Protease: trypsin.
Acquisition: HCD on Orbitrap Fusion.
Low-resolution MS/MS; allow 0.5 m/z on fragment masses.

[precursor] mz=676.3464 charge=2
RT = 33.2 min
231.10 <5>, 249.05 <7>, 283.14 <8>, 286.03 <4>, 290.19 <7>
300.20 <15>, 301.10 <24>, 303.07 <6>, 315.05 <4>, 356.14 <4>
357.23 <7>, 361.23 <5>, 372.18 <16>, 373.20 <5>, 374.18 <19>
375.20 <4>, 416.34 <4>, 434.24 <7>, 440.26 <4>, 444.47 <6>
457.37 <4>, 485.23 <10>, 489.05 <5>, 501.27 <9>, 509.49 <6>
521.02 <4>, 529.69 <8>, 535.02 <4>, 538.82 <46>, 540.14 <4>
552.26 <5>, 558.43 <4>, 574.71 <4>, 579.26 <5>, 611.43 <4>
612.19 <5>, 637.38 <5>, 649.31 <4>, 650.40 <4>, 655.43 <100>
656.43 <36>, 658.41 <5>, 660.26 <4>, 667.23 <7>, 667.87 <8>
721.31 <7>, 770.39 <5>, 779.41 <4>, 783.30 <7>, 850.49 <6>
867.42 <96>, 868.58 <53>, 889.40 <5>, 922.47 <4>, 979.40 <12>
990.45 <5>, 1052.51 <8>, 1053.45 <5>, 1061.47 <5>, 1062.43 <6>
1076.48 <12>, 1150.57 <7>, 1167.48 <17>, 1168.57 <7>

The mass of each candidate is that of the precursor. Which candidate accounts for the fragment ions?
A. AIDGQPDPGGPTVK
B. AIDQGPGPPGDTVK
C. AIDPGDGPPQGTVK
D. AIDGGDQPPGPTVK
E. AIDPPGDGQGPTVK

Best fit: A

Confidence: high, 99%
What each peak is:
- 300.20: b3
- 357.23: b4
- 434.24: y9 2+
- 485.23: b5
- 501.27: y5
- 558.43: y6
- 637.38: y7-H2O
- 655.43: y7
- 656.43: y7 13C
- 770.39: y8
- 850.49: y9-NH3
- 867.42: y9
- 868.58: y9 13C
- 1052.51: y11
- 1053.45: y11 13C
- 1150.57: y12-NH3
- 1167.48: y12
- 1168.57: y12 13C